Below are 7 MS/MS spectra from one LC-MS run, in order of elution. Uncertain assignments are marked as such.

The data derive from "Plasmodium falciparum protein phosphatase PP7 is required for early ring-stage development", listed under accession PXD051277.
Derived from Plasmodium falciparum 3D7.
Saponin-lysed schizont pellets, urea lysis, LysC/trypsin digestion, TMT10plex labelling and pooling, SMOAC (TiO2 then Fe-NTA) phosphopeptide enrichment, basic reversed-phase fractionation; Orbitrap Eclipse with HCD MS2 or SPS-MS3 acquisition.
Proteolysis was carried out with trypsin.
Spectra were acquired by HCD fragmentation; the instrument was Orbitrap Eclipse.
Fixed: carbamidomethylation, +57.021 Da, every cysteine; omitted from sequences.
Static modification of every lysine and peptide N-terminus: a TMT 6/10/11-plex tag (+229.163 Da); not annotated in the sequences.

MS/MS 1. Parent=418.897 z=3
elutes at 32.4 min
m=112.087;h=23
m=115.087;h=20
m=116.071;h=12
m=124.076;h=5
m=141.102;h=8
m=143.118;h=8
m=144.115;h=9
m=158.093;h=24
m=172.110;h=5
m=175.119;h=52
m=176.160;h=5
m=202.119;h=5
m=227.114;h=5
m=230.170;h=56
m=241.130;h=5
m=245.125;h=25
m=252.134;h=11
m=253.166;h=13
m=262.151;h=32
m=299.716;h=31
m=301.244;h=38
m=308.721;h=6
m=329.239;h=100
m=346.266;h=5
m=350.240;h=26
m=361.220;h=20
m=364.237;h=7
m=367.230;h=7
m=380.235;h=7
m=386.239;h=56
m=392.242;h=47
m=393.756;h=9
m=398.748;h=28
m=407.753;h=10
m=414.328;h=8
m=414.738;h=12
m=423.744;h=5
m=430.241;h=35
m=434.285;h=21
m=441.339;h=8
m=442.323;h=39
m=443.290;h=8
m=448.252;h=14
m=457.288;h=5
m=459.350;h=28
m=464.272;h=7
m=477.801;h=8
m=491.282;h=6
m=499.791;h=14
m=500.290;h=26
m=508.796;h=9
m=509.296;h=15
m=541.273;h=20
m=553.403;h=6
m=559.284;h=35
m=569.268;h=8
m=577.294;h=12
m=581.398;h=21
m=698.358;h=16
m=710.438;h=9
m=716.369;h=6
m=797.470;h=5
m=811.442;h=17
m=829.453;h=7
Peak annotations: 175.119 is y1 +R, 262.151 is y2 +S, 361.220 is y3 +V, 329.239 is b1 +V, 442.323 is b2 +I, 299.716 is b3++ +R, 364.237 is b4++ +E, 158.093 is y1-NH3, 245.125 is y2-NH3, 172.110 is y3-H2O++, 430.241 is y4-H3PO4, 559.284 is y5-H3PO4, 414.738 is y7-H3PO4++, 581.398 is b3-NH3, 710.438 is b4-NH3, 398.748 is b5-H3PO4++, 301.244 is a1, 414.328 is a2, 386.239 is precursor-H3PO4+++, 112.087 is immonium R-NH3, 230.170 is whole tag
Putative peptide: VIRES[Phospho]VSR
Probability correct: 0.99
Modifications: phosphorylation on S5; Chemical formula: C47[13C]4H93N15[15N]O18P; Protein match: Serine/arginine-rich splicing factor 1 (PF3D7_0517300, Q8I3T5); Species: Plasmodium falciparum

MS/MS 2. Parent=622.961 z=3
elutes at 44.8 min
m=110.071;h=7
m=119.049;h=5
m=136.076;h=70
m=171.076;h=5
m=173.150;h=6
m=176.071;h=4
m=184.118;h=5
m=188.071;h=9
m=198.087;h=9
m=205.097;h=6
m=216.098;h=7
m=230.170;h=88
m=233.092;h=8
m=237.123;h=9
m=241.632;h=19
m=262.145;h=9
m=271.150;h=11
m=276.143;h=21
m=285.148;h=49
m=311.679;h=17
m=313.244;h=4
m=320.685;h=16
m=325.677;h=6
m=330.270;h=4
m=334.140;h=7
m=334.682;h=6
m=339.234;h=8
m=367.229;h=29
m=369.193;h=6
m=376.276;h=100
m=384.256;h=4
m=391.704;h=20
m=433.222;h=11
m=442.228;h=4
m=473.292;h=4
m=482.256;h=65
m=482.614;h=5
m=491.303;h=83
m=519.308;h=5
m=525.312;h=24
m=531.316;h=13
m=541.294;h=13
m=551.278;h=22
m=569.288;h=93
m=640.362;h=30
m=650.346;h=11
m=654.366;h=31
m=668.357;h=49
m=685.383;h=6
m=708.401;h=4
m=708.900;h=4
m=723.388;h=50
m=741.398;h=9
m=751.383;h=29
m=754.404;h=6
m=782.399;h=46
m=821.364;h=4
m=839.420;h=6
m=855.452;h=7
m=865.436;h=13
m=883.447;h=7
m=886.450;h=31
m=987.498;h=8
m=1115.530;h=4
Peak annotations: 376.276 is y1 +K, 491.303 is y2 +D, 654.366 is y3 +Y, 821.364 is y4 +S[Phospho], 367.229 is b1 +H, 184.118 is b1++, 482.256 is b2 +D, 241.632 is b2++, 569.288 is b3 +S, 285.148 is b3++, 668.357 is b4 +V, 334.682 is b4++, 782.399 is b5 +N, 391.704 is b5++, 883.447 is b6 +T, 442.228 is b6++, 473.292 is y2-H2O, 723.388 is y4-H3PO4, 886.450 is y5-H3PO4, 987.498 is y6-H3PO4, 551.278 is b3-H2O, 276.143 is b3-H2O++, 650.346 is b4-H2O, 325.677 is b4-H2O++, 865.436 is b6-H2O, 433.222 is b6-H2O++, 1115.530 is b8-H3PO4, 339.234 is a1, 541.294 is a3, 640.362 is a4, 754.404 is a5, 855.452 is a6, 198.087 is internal NT-H2O, 216.098 is internal NT, 110.071 is immonium H, 136.076 is immonium Y, 230.170 is whole tag
Putative peptide: HDSVNTYS[Phospho]YDK
Probability correct: 0.99
Modifications: phosphorylation on S8; Chemical formula: C73[13C]8H122N17[15N]2O29P; Protein match: WD repeat-containing protein, putative (PF3D7_1228800, Q8I5D0); Species: Plasmodium falciparum

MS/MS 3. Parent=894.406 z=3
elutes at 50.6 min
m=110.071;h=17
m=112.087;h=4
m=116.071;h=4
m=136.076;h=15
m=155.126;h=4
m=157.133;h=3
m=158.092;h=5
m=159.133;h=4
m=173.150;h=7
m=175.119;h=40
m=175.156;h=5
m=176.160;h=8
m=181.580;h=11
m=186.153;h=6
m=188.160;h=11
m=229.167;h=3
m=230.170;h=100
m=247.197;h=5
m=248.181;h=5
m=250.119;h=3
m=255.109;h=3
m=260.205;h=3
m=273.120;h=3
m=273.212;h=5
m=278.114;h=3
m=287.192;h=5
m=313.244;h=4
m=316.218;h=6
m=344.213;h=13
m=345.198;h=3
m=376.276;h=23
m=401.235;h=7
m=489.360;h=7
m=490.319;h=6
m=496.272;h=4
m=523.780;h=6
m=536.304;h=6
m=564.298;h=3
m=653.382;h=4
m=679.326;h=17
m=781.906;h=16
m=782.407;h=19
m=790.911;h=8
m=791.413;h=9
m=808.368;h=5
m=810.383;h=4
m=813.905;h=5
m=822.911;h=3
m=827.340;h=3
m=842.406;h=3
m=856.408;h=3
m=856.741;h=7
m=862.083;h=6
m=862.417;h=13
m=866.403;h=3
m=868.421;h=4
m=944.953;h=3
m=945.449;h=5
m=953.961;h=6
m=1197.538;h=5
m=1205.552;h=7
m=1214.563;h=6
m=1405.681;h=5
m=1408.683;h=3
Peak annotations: 175.119 is y1 +R, 344.213 is b1 +N, 401.235 is b2 +G, 564.298 is b3 +Y, 679.326 is b4 +D, 808.368 is b5 +E, 158.092 is y1-NH3, 273.120 is y2-NH3, 827.340 is y6-NH3, 316.218 is a1, 536.304 is a3, 112.087 is immonium R-NH3, 136.076 is immonium Y, 230.170 is whole tag
Putative peptide: NGYDEKGS[Phospho]YERNYNYDR
Probability correct: 0.45
Not ruled out: NGYDEKGSY[Phospho]ERNYNYDR (0.25); NGYDEKGSYERNY[Phospho]NYDR (0.15)
These differ only in where the modification sits.
Protein match: Uncharacterized protein (PF3D7_0505700, Q8I445); Species: Plasmodium falciparum

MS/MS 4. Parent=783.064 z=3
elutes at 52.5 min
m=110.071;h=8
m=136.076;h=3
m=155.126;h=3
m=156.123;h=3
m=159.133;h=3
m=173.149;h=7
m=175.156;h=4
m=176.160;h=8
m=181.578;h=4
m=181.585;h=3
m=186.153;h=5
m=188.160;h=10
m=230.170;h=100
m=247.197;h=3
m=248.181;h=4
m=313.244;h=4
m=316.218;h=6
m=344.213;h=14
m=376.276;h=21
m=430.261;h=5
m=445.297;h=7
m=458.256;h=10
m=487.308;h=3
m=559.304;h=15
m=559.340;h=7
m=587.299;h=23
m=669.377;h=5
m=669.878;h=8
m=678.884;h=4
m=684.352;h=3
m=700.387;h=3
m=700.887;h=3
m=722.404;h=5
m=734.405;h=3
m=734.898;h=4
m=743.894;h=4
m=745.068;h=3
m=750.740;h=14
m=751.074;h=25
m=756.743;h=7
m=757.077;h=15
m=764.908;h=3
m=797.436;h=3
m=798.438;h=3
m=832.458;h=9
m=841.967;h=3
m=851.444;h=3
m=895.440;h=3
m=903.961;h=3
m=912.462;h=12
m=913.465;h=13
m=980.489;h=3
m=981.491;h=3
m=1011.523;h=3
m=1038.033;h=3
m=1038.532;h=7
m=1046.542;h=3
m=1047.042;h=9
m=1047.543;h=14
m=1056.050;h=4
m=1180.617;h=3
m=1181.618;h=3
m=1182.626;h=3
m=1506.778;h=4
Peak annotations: 376.276 is y1 +K, 344.213 is b1 +N, 458.256 is b2 +N, 587.299 is b3 +E, 684.352 is b4 +P, 797.436 is b5 +I, 912.462 is b6 +D, 445.297 is y2-H3PO4, 559.340 is y3-H3PO4, 722.404 is y4-H3PO4, 851.444 is y5-H3PO4, 980.489 is y6-H3PO4, 669.377 is y7-H3PO4++, 895.440 is b6-NH3, 316.218 is a1, 430.261 is a2, 559.304 is a3, 136.076 is immonium Y, 230.170 is whole tag, 669.878 is y7-H3PO4++ M+1, 913.465 is b6 M+1, 981.491 is y6-H3PO4 M+1
Putative peptide: NNEPIDKEEYNS[Phospho]K
Probability correct: 0.99
Modifications: phosphorylation on S12; Chemical formula: C90[13C]12H163N21[15N]3O36P; Protein match: Peptidyl-prolyl cis-trans isomerase (PF3D7_0930600.1, Q8I2K8); Species: Plasmodium falciparum

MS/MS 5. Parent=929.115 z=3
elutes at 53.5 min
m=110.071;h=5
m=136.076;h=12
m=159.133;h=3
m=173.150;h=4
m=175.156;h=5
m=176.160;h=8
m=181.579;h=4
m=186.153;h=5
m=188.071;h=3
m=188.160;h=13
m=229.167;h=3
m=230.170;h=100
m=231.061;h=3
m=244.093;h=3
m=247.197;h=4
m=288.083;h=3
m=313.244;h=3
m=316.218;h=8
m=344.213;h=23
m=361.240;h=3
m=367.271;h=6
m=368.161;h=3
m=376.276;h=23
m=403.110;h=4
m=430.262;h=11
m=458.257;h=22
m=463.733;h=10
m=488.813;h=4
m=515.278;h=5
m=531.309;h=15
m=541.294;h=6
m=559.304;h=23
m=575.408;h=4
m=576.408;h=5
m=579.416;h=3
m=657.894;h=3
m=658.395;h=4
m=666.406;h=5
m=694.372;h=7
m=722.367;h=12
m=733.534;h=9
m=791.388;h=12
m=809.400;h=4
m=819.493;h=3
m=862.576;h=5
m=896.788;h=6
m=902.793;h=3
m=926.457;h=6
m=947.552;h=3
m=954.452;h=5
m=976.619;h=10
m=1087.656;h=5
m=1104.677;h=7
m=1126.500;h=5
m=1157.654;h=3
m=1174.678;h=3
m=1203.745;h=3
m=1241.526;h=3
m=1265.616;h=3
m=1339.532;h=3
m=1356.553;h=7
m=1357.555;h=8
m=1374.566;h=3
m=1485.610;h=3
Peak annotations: 376.276 is y1 +K, 733.534 is y2 +K, 367.271 is y2++, 862.576 is y3 +E, 976.619 is y4 +N, 488.813 is y4++, 1104.677 is y5 +Q, 1203.745 is y6 +V, 666.406 is y7++ +Q, 344.213 is b1 +N, 458.257 is b2 +N, 559.304 is b3 +T, 722.367 is b4 +Y, 1087.656 is y5-NH3, 657.894 is y7-NH3++, 541.294 is b3-H2O, 791.388 is b5-H3PO4, 954.452 is b6-H3PO4, 1126.500 is b8-H3PO4, 1241.526 is b9-H3PO4, 1356.553 is b10-H3PO4, 316.218 is a1, 430.262 is a2, 531.309 is a3, 694.372 is a4, 231.061 is internal DD, 244.093 is internal DQ, 288.083 is internal GDD, 403.110 is internal GDDD, 136.076 is immonium Y, 230.170 is whole tag, 658.395 is y7-NH3++ M+1, 1357.555 is b10-H3PO4 M+1
Putative peptide: NNTYS[Phospho]YGDDDQVQNEKK
Probability correct: 0.99
Modifications: phosphorylation on S5; Chemical formula: C107[13C]12H185N27[15N]3O44P; Protein match: Phospholipid-transporting ATPase, putative (PF3D7_1223400, Q8I5I3); Species: Plasmodium falciparum

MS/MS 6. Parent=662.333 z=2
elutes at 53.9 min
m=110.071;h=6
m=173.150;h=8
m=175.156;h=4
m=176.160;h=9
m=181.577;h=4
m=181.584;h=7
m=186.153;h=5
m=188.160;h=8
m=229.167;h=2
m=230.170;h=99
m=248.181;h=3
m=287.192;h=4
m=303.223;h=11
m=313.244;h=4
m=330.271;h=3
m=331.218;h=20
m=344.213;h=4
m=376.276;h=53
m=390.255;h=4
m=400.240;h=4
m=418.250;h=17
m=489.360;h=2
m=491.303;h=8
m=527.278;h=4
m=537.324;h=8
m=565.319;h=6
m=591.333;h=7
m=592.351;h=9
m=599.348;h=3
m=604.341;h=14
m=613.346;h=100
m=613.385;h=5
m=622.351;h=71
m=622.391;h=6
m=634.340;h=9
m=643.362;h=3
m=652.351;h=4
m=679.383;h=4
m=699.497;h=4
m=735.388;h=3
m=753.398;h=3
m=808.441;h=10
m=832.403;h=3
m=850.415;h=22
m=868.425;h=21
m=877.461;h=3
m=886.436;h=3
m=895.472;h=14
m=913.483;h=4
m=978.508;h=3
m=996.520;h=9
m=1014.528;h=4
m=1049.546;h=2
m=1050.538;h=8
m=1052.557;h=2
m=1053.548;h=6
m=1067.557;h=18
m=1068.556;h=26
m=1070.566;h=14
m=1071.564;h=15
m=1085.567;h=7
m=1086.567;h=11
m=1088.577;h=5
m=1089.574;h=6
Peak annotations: 376.276 is y1 +K, 491.303 is y2 +D, 592.351 is y3 +T, 331.218 is b1 +T, 418.250 is b2 +S, 565.319 is b3 +F, 808.441 is y5-H3PO4, 895.472 is y6-H3PO4, 400.240 is b2-H2O, 634.340 is b4-H3PO4, 735.388 is b5-H3PO4, 850.415 is b6-H3PO4, 303.223 is a1, 390.255 is a2, 537.324 is a3, 613.346 is precursor-H3PO4++, 230.170 is whole tag
Putative peptide: TSFS[Phospho]TDK
Probability correct: 0.85
Not ruled out: TSFST[Phospho]DK (0.10)
These differ only in where the modification sits.
Modifications: phosphorylation on S4; Chemical formula: C49[13C]8H93N10[15N]2O21P; Protein match: HotDog ACOT-type domain-containing protein (PF3D7_0217900, O96259); Species: Plasmodium falciparum

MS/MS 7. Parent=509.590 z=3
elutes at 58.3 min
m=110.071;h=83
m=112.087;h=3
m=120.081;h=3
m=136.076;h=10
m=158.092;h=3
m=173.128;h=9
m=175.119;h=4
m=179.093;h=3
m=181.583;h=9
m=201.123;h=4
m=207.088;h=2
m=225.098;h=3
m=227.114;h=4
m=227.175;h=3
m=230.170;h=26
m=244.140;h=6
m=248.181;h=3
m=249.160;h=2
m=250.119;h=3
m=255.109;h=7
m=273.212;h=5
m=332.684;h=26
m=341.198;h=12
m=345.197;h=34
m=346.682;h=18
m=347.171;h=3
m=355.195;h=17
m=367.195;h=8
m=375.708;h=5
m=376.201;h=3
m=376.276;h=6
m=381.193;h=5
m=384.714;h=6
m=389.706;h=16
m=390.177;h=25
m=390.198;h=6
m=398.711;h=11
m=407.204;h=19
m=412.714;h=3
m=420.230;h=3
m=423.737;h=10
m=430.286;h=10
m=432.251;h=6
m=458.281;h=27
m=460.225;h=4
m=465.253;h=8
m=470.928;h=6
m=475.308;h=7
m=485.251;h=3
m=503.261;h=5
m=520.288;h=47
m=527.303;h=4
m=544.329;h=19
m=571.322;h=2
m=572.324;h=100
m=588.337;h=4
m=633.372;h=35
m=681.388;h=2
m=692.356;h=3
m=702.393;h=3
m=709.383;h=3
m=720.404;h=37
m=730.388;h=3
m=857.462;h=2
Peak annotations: 175.119 is y1 +R, 345.197 is b1 +D, 458.281 is b2 +L, 572.324 is b3 +N, 709.383 is b4 +H, 355.195 is b4++, 398.711 is b5++ +S, 158.092 is y1-NH3, 244.140 is y2-H3PO4, 407.204 is y3-H3PO4, 520.288 is y4-H3PO4, 633.372 is y5-H3PO4, 720.404 is y6-H3PO4, 857.462 is y7-H3PO4, 692.356 is b4-NH3, 346.682 is b4-NH3++, 389.706 is b5-H2O++, 390.198 is b5-NH3++, 430.286 is a2, 544.329 is a3, 681.388 is a4, 173.128 is internal SI-CO, 201.123 is internal SI, 207.088 is internal HS-H2O, 225.098 is internal HS, 227.175 is internal II, 110.071 is immonium H, 112.087 is immonium R-NH3, 136.076 is immonium Y, 230.170 is whole tag
Putative peptide: DLNHSIIYS[Phospho]R
Probability correct: 0.95
Modifications: phosphorylation on S9; Chemical formula: C61[13C]4H105N17[15N]O22P; Protein match: Ubiquitin carboxyl-terminal hydrolase MINDY, putative (PF3D7_1319100, A0A5K1K970); Species: Plasmodium falciparum